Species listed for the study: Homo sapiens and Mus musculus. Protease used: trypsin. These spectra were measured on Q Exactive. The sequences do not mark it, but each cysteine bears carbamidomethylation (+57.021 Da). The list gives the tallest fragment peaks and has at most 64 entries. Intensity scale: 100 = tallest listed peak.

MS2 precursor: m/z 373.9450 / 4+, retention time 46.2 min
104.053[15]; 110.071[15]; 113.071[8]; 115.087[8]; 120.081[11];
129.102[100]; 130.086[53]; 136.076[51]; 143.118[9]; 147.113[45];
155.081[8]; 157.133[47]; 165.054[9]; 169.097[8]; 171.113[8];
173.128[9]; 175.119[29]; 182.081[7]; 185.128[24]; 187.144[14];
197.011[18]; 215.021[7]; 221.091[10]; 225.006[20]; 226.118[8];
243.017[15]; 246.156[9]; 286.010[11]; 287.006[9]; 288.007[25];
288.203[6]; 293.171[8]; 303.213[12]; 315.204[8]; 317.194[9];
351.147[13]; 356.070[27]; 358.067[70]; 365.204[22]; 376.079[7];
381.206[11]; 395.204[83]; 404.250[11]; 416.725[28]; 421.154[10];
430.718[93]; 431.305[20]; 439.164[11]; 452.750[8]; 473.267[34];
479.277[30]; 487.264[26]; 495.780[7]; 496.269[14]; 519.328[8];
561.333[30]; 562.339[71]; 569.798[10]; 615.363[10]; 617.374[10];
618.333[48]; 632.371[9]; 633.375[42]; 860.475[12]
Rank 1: YGMSPPGSVADKRK
Assignment confidence: very strong, 99%
Runners-up: -
Modifications: none
Calculated mass: 1491.7504 Da
Bonds covered: 7 of 13
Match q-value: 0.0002
From protein: Large ribosomal subunit protein uL24m (MRPL24, Q96A35)
Location: 21-34
Neutral mass: 1491.751 Da
Order not fixed by the main ion series: Y1-G2, M3-S4, P6-V9, A10-D11
Fragment assignments: 147.113 is y1, 303.213 is y2, 431.305 is y3, 617.374 is y5, 479.277 is y9^2, 221.091 is b2, 439.164 is b4, 129.102 is y1-H2O, 130.086 is y1-NH3, 421.154 is b4-H2O, 104.053 is M immonium, 136.076 is Y immonium